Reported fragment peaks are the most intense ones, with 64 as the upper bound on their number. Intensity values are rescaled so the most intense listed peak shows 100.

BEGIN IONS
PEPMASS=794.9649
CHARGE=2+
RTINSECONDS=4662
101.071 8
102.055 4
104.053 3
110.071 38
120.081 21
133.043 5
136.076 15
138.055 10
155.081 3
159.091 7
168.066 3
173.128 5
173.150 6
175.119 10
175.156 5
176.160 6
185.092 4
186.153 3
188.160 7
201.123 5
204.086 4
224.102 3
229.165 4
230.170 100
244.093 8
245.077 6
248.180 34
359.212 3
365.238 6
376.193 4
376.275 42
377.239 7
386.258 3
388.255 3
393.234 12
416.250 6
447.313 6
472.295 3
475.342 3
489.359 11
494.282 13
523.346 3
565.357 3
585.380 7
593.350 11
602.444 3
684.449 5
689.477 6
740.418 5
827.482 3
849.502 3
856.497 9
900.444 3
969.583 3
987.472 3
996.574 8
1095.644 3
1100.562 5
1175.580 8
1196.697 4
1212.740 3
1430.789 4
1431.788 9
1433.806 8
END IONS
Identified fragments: y1 at 376.275 | y2 at 489.359 | y3 at 602.444 | y4 at 689.477 | y5 at 849.502 | y6 at 996.574 | y7 at 1095.644 | y8 at 1196.697 | b1 at 393.234 | b2 at 494.282 | b3 at 593.350 | b4 at 740.418 | b5 at 900.444 | b6 at 987.472 | b7 at 1100.562 | y5-H2O^2+ at 416.250 | a1 at 365.238 | a3 at 565.357 | immonium F at 120.081 | immonium C(cam) at 133.043 | immonium Y at 136.076 | whole tag at 230.170
Assignment: (tmt)-YTVFC(cam)SLIK(tmt)
Match confidence: almost certain
Mods: a TMT 6/10/11-plex tag on the N-terminus, carbamidomethylation on C5 and a TMT 6/10/11-plex tag on K9
Chemical formula: C69[13C]8H123N13[15N]2O18S
Calculated mass: 1587.9100 Da
Mass error: +3.3 ppm
Intensity explained: 51%
Cleavages seen: 8 of 8
Observed mass: 1587.915 Da
Order not shown by the fragments: none

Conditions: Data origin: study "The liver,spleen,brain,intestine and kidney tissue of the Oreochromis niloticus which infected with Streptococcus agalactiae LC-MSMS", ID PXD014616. Species sampled: Oreochromis niloticus niloticus. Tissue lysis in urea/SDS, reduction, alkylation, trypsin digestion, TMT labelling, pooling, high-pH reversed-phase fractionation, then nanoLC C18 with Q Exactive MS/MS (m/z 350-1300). Conditions of this sample: fraction: 10. The sample was digested using trypsin. The peptide ions were fragmented by HCD; the mass spectrometer was Q Exactive.